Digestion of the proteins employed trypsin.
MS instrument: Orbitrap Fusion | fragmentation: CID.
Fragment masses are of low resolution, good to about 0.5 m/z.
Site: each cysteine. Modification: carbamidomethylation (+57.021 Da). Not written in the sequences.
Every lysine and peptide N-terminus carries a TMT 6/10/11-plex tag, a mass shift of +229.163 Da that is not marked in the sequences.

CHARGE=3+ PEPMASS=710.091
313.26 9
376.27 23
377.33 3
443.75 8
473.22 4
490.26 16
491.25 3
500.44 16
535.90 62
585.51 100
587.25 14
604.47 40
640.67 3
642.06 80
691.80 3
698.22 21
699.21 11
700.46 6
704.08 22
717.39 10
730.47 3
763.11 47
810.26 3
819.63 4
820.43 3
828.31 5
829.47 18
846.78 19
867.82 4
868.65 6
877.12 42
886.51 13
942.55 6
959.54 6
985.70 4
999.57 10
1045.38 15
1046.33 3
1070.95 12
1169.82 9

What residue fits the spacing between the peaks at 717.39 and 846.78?
It works out to 129.39, which fits glutamate (E) (residue mass 129.04).

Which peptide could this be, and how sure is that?
CVGALVGLAVLELNNK [very high]

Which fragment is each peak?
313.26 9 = ?
376.27 23 = y1
377.33 3 = y1 isotope
443.75 8 = ?
473.22 4 = y2-17
490.26 16 = y2
491.25 3 = ?
500.44 16 = b8(2+)
535.90 62 = b9(2+)
585.51 100 = b10(2+)
587.25 14 = y3-17
604.47 40 = y3
640.67 3 = ?
642.06 80 = b11(2+)
691.80 3 = ?
698.22 21 = ?
699.21 11 = ?
700.46 6 = ?
704.08 22 = prec-18(3+)
717.39 10 = y4
730.47 3 = b5
763.11 47 = b13(2+)
810.26 3 = ?
819.63 4 = ?
820.43 3 = ?
828.31 5 = ?
829.47 18 = b6
846.78 19 = y5
867.82 4 = ?
868.65 6 = ?
877.12 42 = b15(2+)
886.51 13 = b7
942.55 6 = y6-17
959.54 6 = y6
985.70 4 = ?
999.57 10 = b8
1045.38 15 = ?
1046.33 3 = ?
1070.95 12 = ?
1169.82 9 = b10

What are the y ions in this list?
y1, y2, y3, y4, y5 and y6.

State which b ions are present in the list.
b5, b6, b7, b8, b9, b10, b11, b13 and b15.

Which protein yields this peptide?
RNA polymerase-associated protein CTR9 homolog (CTR9, Q6PD62), residues 231 to 246.